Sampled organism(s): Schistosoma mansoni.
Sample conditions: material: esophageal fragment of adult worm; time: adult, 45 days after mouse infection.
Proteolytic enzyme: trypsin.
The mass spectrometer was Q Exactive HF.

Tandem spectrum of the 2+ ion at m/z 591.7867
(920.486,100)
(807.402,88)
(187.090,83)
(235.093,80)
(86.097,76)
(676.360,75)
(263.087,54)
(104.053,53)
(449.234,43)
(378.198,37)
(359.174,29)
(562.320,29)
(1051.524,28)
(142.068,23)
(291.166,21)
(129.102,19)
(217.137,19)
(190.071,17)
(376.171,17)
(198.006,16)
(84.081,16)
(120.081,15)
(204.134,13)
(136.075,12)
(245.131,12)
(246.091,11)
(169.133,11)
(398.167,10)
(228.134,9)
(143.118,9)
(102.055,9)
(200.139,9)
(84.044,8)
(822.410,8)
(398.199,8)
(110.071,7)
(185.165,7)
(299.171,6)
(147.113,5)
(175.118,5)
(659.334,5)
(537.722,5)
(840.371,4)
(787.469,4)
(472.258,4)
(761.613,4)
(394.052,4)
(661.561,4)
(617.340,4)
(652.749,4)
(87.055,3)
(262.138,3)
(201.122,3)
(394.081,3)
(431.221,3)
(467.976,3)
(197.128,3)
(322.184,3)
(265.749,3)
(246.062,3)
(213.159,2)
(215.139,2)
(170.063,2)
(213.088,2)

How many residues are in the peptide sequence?
Residues: 11.

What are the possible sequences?
- MMLMNIASSGK (0.99)

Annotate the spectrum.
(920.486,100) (y9)
(807.402,88) (y8)
(187.090,83) (?)
(235.093,80) (a2)
(86.097,76) (imm(L/I))
(676.360,75) (y7)
(263.087,54) (b2)
(104.053,53) (imm(M))
(449.234,43) (y5)
(378.198,37) (y4)
(359.174,29) (int. LMN)
(562.320,29) (y6)
(1051.524,28) (y10)
(142.068,23) (?)
(291.166,21) (y3)
(129.102,19) (y1-H2O)
(217.137,19) (int. ML-CO)
(190.071,17) (?)
(376.171,17) (b3)
(198.006,16) (?)
(84.081,16) (imm(K-NH3))
(120.081,15) (?)
(204.134,13) (y2)
(136.075,12) (?)
(245.131,12) (int. ML)
(246.091,11) (int. MN)
(169.133,11) (?)
(398.167,10) (?)
(228.134,9) (int. NI)
(143.118,9) (?)
(102.055,9) (?)
(200.139,9) (int. NI-CO)
(84.044,8) (?)
(822.410,8) (?)
(398.199,8) (?)
(110.071,7) (?)
(185.165,7) (?)
(299.171,6) (int. NIA)
(147.113,5) (y1)
(175.118,5) (?)
(659.334,5) (y7-NH3)
(537.722,5) (?)
(840.371,4) (?)
(787.469,4) (?)
(472.258,4) (int. LMNI)
(761.613,4) (?)
(394.052,4) (?)
(661.561,4) (?)
(617.340,4) (?)
(652.749,4) (?)
(87.055,3) (imm(N))
(262.138,3) (?)
(201.122,3) (?)
(394.081,3) (?)
(431.221,3) (y5-H2O)
(467.976,3) (?)
(197.128,3) (?)
(322.184,3) (?)
(265.749,3) (?)
(246.062,3) (?)
(213.159,2) (?)
(215.139,2) (?)
(170.063,2) (?)
(213.088,2) (?)

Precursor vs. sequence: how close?
The m/z calculates to 591.7876, so the error is -1.5 ppm.

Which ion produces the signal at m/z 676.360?
m/z 676.360 corresponds to y7, i.e. the last 7 residues (NIASSGK), charge 1+.

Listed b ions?
b2 and b3.